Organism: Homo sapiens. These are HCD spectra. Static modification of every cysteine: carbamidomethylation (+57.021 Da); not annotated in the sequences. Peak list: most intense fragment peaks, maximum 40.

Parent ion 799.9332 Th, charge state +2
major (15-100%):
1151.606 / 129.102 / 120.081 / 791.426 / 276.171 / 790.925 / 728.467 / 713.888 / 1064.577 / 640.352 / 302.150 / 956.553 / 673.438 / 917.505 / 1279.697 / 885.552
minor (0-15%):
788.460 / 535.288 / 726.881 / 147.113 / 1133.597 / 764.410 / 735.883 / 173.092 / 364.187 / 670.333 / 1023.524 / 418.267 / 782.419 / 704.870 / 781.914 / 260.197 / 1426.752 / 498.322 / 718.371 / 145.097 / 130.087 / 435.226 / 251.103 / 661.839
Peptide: ATFKSFEDRVGTIK (confidence 0.99)
Mods: none
Calculated monoisotopic mass: 1597.8464 Da
Mass error: +3.4 ppm
Explained intensity: 82%
Protein: Tumor protein D54 (TPD52L2, O43399)
Taxon: Homo sapiens
Order not fixed by the main ion series: R9-V10, G11-T12
Peak labels:
- 120.081: imm F
- 129.102: y1-H2O
- 130.087: y1-NH3
- 145.097: a2
- 147.113: y1
- 173.092: b2
- 260.197: y2
- 276.171: FK internal
- 302.150: b3-H2O
- 418.267: y4
- 535.288: b5
- 640.352: y11^2
- 670.333: b12^2
- 673.438: y6
- 713.888: y12^2
- 718.371: b13-NH3^2
- 726.881: b13^2
- 764.410: y13^2
- 788.460: y7
- 790.925: precursor-H2O^2
- 791.426: precursor-NH3^2
- 917.505: y8
- 1064.577: y9
- 1133.597: y10-H2O
- 1151.606: y10
- 1279.697: y11
- 1426.752: y12